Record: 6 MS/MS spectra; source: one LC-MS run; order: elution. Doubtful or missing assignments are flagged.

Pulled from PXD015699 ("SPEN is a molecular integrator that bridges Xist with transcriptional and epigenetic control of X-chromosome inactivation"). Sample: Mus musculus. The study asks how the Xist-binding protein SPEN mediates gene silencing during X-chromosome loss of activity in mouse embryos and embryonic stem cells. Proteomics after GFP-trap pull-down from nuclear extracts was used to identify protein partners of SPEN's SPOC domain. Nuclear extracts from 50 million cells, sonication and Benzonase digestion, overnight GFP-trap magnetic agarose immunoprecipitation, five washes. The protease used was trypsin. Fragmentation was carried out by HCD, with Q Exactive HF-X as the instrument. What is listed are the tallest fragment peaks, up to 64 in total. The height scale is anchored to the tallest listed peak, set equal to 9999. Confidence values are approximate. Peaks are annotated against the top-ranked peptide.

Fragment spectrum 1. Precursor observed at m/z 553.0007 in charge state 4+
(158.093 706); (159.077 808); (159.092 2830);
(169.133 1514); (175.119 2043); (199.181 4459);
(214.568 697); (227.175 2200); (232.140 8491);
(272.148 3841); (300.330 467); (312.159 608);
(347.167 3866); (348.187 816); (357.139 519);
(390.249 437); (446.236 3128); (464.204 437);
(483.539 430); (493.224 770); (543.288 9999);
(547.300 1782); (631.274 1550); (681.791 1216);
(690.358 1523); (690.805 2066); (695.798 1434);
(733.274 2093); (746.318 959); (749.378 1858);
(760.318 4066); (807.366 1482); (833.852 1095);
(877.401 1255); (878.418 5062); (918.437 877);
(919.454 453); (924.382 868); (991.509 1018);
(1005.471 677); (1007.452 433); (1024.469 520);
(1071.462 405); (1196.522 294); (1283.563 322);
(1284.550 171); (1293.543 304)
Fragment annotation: 175.119 y1 +R, 232.140 y2 +G, 347.167 y3 +D, 446.236 y4 +V, 543.288 y5 +P, 272.148 y5^2, 690.358 y6 +F, 807.366 y14^2, 159.077 b2 +AS, 631.274 b11^2, 695.798 b12^2 +E, 464.204 b12^3, 760.318 b13^2 +E, 833.852 b14^2 +F, 158.093 y1-17, 159.092 immonium W
Candidate: ASWNHGEERGHEEFPVDGR
Conf.: very strong
Other possibilities: none close
Mods: none | Chemical formula: C94H133N31O32 | Error: +0.2 ppm | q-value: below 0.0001
Probably mixed in: LLENSSLNSK [z=2] - 227.175 b2, 348.187 y3, 749.378 y7, 878.418 y8, 991.509 y9

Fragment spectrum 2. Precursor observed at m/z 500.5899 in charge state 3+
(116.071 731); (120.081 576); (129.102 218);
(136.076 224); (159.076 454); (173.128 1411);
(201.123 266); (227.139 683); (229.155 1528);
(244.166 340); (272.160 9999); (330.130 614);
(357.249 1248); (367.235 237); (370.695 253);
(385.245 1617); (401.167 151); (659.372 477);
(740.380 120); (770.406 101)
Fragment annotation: 659.372 y6, 201.123 b2 +SI, 129.102 y1-18, 770.406 y7-17, 173.128 a2, 120.081 immonium F
Candidate: SIMSFFQPTKEGK
Conf.: weak
Other possibilities: none close

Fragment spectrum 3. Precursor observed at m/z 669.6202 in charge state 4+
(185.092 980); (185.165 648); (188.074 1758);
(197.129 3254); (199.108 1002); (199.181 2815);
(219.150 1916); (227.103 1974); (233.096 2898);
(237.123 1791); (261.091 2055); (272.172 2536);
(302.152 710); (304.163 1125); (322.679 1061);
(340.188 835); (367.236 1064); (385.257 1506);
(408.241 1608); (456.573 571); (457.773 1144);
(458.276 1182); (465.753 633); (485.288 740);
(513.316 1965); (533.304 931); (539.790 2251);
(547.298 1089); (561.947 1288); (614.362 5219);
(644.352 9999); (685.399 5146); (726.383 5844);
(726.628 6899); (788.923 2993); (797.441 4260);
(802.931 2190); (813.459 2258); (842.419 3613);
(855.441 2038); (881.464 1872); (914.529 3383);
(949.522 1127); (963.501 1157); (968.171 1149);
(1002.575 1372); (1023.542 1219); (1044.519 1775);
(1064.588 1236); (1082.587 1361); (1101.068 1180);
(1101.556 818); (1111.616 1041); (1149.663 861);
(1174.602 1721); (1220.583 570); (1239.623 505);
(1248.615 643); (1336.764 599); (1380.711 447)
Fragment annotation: 272.172 y2 +PR, 385.257 y3 +L, 513.316 y4 +Q, 614.362 y5 +T, 685.399 y6 +A, 813.459 y7 +Q, 1082.587 y10 +PAT, 456.573 b11^3, 797.441 b13^2 +LL, 1064.588 y10-18, 547.298 b9-18^2, 788.923 b13-17^2
Candidate: QEPKPFDRLQQLLPATQATQLPR
Conf.: strong
Other possibilities: none close
Mods: none | Chemical formula: C119H195N35O35 | Error: -1.4 ppm | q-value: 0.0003

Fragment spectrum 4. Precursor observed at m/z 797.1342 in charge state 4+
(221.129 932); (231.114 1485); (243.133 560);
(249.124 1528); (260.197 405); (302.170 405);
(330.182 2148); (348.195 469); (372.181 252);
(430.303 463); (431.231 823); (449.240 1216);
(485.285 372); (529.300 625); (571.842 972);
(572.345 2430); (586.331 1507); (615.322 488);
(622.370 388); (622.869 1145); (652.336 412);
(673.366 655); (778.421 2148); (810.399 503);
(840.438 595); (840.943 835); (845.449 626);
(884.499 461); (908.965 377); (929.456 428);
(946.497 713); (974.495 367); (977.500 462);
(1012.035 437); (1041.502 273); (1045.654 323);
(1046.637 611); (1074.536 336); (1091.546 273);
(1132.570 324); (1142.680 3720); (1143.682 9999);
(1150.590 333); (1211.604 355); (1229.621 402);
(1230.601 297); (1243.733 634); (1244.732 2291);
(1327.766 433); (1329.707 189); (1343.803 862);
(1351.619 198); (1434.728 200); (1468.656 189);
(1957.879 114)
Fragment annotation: 529.300 y5, 586.331 y6 +G, 673.366 y7 +S, 845.449 y9 +AT, 946.497 y10 +T, 1132.570 y11 +W, 1229.621 y12 +P, 615.322 y12^2, 1468.656 b13, 929.456 y10-17, 1211.604 y12-18
Candidate: SSMYSQEEVLGKEPEYVPWTATSGPSGIR
Conf.: strong
Other possibilities: none close
Mods: none | Chemical formula: C140H213N35O48S | Error: +1.7 ppm | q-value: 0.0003

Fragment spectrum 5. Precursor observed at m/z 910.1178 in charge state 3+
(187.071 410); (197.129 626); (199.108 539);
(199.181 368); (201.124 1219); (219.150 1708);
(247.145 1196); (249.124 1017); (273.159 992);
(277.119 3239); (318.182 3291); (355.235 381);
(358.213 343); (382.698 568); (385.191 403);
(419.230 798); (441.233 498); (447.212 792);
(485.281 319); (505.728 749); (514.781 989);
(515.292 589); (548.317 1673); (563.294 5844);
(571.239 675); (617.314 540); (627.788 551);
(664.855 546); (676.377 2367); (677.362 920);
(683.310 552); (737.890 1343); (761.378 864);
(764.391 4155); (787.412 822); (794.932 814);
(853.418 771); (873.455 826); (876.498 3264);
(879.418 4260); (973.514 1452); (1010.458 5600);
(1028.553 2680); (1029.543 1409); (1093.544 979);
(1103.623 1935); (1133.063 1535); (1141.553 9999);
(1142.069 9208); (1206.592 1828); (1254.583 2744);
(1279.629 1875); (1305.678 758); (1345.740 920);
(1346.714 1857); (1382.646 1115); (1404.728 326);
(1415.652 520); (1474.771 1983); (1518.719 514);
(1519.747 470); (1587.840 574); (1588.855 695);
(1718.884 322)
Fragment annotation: 548.317 y5, 677.362 y6 +E, 764.391 y7 +S, 382.698 y7^2, 879.418 y8 +D, 1010.458 y9 +M, 505.728 y9^2, 1254.583 y11 +LM, 627.788 y11^2, 1382.646 y12 +Q, 1279.629 y22^2, 853.418 y22^3, 318.182 b3 +GIF, 617.314 b11^2, 1346.714 b12 +I, 1474.771 b13 +Q, 737.890 b13^2, 1587.840 b14 +L, 1718.884 b15 +M, 1141.553 b20^2, 683.310 y12-17^2, 1133.063 y20-17^2, 664.855 b12-18^2, 201.124 internal SI, 249.124 internal FE-28, 277.119 internal FE, 355.235 internal IQL, 1588.855 b14 isotope
Candidate: GIFEPFGRIESIQLMMDSETGRSK
Conf.: very strong
Other possibilities: none close
Mods: none | Chemical formula: C118H190N32O38S2 | Error: -1.6 ppm | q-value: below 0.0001

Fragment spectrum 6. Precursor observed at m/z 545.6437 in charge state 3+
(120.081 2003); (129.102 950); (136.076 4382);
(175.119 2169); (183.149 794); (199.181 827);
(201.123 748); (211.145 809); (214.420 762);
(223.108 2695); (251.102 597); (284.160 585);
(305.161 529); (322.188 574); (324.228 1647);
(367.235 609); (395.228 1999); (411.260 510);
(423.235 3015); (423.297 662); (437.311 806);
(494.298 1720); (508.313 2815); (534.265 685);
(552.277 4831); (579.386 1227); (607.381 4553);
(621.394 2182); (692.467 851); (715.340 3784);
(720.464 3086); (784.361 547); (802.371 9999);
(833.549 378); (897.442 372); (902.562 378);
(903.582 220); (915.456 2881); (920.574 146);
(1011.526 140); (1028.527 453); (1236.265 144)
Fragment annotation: 175.119 y1 +R, 322.188 y2 +F, 423.235 y3 +T, 552.277 y4 +E, 715.340 y5 +Y, 802.371 y6 +S, 915.456 y7 +I, 284.160 b3 +VPS, 494.298 b5 +PI, 607.381 b6 +L, 720.464 b7 +I, 833.549 b8 +I, 920.574 b9 +S, 305.161 y2-17, 534.265 y4-18, 784.361 y6-18, 897.442 y7-18, 902.562 b9-18, 579.386 a6, 692.467 a7, 183.149 internal PI-28, 201.123 internal IS, 211.145 internal PI, 223.108 internal SY-28, 251.102 internal SY, 324.228 internal PIL, 395.228 internal PSPI, 411.260 internal SPIL, 437.311 internal PILI, 508.313 internal PSPIL, 621.394 internal PSPILI, 120.081 immonium F, 136.076 immonium Y
Candidate: VPSPILIISYETFR
Conf.: very strong
Other possibilities: none close
Mods: none | Chemical formula: C78H123N17O21 | Error: +0.8 ppm | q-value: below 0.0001